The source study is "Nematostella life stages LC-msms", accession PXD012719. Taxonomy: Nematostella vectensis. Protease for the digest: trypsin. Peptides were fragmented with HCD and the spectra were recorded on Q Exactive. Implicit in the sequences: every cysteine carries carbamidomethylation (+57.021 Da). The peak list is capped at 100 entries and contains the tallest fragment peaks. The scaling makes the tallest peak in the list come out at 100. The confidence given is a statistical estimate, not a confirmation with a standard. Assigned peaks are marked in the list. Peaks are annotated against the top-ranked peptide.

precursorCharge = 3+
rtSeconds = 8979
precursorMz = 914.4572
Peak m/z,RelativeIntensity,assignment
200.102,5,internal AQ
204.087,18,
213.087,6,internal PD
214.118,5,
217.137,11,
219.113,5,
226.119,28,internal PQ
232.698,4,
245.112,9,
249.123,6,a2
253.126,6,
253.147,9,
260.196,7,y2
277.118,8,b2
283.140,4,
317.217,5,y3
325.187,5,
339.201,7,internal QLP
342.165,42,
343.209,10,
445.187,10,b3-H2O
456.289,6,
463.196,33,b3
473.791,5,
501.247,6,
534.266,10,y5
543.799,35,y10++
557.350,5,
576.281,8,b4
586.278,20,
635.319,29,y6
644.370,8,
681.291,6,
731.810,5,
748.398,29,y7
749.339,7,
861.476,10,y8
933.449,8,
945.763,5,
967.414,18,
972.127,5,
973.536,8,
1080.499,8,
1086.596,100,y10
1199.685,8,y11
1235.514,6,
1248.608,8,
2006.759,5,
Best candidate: EFWLPDTFGYSAQLPQIITGCGIK, 0.90
Calculated monoisotopic mass: 2740.3571 Da
Explained intensity: 56%
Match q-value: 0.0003
Protein: Alpha-mannosidase 2C1 (NEMVEDRAFT_v1g173865, A7SSJ0)
Location: 370-393
Precursor neutral mass: 2740.350 Da
Order taken from the database: E1-F2, P5-Q13, P15-Q16, G20-C21, I23-K24